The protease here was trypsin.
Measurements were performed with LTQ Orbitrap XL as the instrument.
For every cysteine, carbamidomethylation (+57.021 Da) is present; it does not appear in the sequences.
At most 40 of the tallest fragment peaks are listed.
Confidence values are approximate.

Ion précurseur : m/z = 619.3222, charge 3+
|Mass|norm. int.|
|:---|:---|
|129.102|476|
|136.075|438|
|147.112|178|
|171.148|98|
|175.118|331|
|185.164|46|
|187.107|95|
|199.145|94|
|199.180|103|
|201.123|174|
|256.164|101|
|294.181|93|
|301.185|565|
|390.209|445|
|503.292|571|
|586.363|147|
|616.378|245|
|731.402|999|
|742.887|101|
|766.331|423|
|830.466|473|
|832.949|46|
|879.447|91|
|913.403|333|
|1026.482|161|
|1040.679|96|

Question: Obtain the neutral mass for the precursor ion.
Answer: By the relation M = (m/z − 1.00728) × 3, M is 1854.945 Da.

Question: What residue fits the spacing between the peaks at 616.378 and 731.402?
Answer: Gap 115.024: aspartate (D), residue mass 115.027.

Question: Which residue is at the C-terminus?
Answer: That is arginine (R).

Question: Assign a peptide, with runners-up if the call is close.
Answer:
#1 NPPAGEEAFLVDLITNR [very strong, 99%]

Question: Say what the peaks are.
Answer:
y1	175.12
y3	390.21
y4	503.29
y5	616.38
y6	731.40
b8	766.33
y7	830.47
b9	913.40
b10	1026.48

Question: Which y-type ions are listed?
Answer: y1, y3, y4, y5, y6 and y7.

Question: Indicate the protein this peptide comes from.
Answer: Aconitate hydratase B (acnB, Q88KF1), residues 36 to 52.